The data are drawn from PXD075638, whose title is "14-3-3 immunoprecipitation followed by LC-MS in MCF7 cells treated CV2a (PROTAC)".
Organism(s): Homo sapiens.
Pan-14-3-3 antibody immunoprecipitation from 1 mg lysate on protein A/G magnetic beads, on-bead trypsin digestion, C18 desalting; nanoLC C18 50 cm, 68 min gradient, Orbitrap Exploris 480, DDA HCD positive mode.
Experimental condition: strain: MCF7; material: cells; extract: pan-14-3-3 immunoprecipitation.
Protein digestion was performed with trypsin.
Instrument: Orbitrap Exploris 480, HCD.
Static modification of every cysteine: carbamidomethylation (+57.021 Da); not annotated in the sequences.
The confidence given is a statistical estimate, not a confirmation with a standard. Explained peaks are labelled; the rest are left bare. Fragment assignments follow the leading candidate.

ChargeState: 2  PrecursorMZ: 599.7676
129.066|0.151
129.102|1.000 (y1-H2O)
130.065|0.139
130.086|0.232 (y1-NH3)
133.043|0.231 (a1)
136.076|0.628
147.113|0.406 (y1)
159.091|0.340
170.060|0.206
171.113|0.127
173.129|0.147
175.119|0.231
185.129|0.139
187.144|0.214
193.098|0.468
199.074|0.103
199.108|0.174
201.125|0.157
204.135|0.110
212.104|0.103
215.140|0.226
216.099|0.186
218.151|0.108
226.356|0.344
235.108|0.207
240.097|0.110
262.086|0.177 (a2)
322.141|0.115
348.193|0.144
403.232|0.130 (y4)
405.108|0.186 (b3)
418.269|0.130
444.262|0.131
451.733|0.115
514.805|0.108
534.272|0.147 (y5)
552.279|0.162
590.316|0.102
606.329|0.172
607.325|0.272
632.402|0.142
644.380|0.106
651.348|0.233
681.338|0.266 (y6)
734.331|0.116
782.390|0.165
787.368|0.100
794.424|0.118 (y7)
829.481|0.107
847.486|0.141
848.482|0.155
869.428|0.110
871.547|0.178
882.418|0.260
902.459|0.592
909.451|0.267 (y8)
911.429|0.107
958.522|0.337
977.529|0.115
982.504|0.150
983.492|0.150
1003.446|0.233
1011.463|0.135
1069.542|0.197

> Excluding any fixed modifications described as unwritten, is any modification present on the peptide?
No reportable modification.

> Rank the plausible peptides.
1) CEDLFMAGQK | near certain, 99%
Looks chimeric with: TAIHEVMEQQTISIAK (3+), giving 218.15 -> y2, 418.27 -> y4, 552.28 -> b5, 632.40 -> y6, 651.35 -> b6, 782.39 -> b7, 911.43 -> b8